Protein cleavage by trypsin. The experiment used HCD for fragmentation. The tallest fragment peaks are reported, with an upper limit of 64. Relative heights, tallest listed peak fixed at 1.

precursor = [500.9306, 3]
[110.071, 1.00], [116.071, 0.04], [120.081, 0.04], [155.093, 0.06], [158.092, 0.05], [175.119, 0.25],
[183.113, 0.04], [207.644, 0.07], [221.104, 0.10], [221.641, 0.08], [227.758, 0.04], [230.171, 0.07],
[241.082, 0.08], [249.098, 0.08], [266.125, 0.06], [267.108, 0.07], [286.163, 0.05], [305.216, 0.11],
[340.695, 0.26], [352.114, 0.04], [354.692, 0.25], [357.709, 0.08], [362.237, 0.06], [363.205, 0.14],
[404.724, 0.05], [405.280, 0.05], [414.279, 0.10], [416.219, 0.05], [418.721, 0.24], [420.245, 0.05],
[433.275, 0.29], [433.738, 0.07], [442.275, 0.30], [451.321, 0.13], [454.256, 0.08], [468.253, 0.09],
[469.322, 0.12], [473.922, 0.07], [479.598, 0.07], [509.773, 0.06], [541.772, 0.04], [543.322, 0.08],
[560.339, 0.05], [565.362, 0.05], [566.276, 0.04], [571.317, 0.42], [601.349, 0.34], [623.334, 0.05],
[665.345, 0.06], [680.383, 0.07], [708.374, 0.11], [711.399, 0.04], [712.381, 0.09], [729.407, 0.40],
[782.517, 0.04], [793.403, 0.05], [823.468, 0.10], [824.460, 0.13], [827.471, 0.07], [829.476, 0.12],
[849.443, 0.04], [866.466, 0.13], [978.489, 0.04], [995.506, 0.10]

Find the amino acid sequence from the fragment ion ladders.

Precursor record: m/z 500.9306 | charge 3+ | neutral mass 1499.770 Da.

y ions read from the C-terminal end; the starting point is water plus a proton (19.018):
y1 175.119: +156.101 = R
y 566.276: +391.157 = a stretch of undetermined residues
y 665.345: +99.069 = V
y 793.403: +128.058 = Q
Remainder from the last y ion to MH+: 707.37 = a stretch of undetermined residues

We read the b series from the N-terminus, starting from a proton (1.007):
b1 442.275: +441.268 = H with the terminal +304.21
b2 571.317: +129.042 = E
b3 708.374: +137.057 = H

Putting the steps together: (+304.21)-HEHQV[391.157 Da]R. This is not a full sequence.

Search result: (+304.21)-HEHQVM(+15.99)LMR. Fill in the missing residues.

391.157: M(+15.99)LM, 391.160 by calculation
The whole peptide comes to 1499.766 Da, against 1499.770 measured.

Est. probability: 0.85
Alternative assignments: (+304.21)-HEHQVMLM(+15.99)R, probability 0.10
Peak identities (top candidate): imm(H) (110.071) | y1-NH3 (158.092) | y1 (175.119) | b1²⁺ (221.641) | int(EH-H2O) (249.098) | int(HQ) (266.125) | int(EH) (267.108) | b2²⁺ (286.163) | whole tag (305.216) | b3²⁺ (354.692) | a1 (414.279) | b4²⁺ (418.721) | b1 (442.275) | b5²⁺ (468.253) | p-CH4SO³⁺ (479.598) | b6²⁺ (541.772) | a2 (543.322) | y4 (566.276) | b2 (571.317) | y5-CH4SO (601.349) | y5 (665.345) | a3 (680.383) | b3 (708.374) | y6-CH4SO (729.407) | y6 (793.403) | y7-CH4SO (866.466) | y8-CH4SO (995.506)